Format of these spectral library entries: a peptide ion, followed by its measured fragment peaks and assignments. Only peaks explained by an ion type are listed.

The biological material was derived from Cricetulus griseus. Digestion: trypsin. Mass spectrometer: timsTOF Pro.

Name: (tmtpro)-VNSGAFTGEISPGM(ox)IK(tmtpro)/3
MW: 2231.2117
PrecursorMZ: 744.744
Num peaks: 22
120.082 100 F immonium
451.317 22 y1
518.326 4 b2
564.404 12 y2
605.359 5 b3
644.372 9 b4-H2O
662.377 20 b4
711.435 6 y3
716.392 4 b5-NH3
733.413 69 b5
768.456 15 y4
801.514 26 y5-CH4SO
852.490 10 a6
865.516 23 y5
880.487 31 b6
888.542 9 y6-CH4SO
952.544 15 y6
981.530 9 b7
1020.553 7 b8-H2O
1038.559 7 b8
1139.599 7 a9
1167.595 12 b9
Match confidence: firm, 99%

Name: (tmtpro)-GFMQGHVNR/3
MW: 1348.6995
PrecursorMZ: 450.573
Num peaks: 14
110.072 100 H immonium
120.081 84 F immonium
158.093 12 y1-NH3
334.243 3 a1
362.238 14 b1
388.230 6 y3
481.311 21 a2
508.259 2 y4-NH3
509.304 7 b2
525.288 3 y4
582.308 3 y5
612.346 2 a3
693.341 2 y6-NH3
841.408 4 y7
Match confidence: firm, 98%

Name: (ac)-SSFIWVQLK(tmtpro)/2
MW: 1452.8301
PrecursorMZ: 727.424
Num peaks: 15
120.082 100 F immonium
159.094 14 W immonium
199.074 6 b2-H2O
217.084 2 b2
346.141 9 b3-H2O
364.152 10 b3
451.319 11 y1
477.234 9 b4
564.401 14 y2
663.311 7 b5
674.452 3 y3-H2O
675.434 6 y3-NH3
692.461 21 y3
791.529 11 y4
977.615 8 y5
Match confidence: firm, 99%